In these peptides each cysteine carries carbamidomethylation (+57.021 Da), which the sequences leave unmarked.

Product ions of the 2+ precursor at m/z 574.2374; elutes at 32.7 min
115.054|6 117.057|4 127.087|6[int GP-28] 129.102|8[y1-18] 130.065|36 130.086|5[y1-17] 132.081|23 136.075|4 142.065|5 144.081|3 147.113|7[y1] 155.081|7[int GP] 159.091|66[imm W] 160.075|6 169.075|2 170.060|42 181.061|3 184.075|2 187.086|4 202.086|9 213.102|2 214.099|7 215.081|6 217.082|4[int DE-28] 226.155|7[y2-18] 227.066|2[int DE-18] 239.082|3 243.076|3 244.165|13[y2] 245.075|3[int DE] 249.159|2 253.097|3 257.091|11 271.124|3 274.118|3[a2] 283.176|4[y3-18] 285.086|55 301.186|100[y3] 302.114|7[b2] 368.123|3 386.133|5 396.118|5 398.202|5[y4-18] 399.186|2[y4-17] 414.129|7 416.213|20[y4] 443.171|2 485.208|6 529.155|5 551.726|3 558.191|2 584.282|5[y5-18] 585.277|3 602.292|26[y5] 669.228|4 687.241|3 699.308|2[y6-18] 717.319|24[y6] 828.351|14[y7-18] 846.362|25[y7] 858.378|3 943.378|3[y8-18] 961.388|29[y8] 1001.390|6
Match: WDEDWDGPK (very strong, 99%)
Formula: C52H66N12O18 | Calculated mass: 1146.4618 Da | Error: -1.4 ppm | Protein: Sorting nexin-9 (SNX9, Q9Y5X1) | Residues: 165-173 | Taxon: Homo sapiens

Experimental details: Derived from Homo sapiens. The peptide ions were fragmented by HCD.